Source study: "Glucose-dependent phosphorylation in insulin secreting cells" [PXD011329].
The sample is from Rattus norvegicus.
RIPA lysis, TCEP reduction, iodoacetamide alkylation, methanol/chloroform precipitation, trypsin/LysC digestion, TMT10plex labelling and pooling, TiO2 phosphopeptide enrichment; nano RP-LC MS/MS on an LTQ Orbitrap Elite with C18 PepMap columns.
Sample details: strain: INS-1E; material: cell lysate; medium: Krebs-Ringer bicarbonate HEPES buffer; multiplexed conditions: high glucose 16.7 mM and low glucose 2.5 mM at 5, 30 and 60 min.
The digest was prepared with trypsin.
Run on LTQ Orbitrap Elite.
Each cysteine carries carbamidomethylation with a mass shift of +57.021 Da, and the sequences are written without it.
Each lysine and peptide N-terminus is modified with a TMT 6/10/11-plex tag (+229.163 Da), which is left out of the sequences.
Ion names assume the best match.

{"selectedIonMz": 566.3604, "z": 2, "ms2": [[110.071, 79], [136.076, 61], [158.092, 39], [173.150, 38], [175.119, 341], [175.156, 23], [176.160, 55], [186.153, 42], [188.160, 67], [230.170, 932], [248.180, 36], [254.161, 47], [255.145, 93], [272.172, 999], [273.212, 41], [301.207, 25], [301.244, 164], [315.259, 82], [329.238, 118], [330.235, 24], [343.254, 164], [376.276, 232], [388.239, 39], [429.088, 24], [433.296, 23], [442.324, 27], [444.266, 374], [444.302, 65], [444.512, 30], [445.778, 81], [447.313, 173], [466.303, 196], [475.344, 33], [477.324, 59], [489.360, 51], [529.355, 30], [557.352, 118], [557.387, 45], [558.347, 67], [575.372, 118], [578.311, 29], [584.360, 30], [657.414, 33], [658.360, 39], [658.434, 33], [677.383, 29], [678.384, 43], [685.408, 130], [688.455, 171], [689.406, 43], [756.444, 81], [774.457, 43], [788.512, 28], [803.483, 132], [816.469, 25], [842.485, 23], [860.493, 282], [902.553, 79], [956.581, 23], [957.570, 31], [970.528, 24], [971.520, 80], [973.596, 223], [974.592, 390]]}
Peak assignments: 230.170: cleaved tag, 301.244: a1, 329.238: b1, 376.276: y1, 444.266: b2, 447.313: y2, 529.355: a3, 557.352: b3, 558.347: y4-NH3, 575.372: y4, 657.414: a5, 685.408: b5, 688.455: y5, 756.444: b6, 803.483: y6
Putative peptide: VDLAGAK (confidence 95%)
PTMs: only the fixed ones
Mass error: -0.2 ppm
Share of listed intensity explained: 39%
Backbone bonds with an ion: 5 of 6
Order not shown by the fragments: A4-G5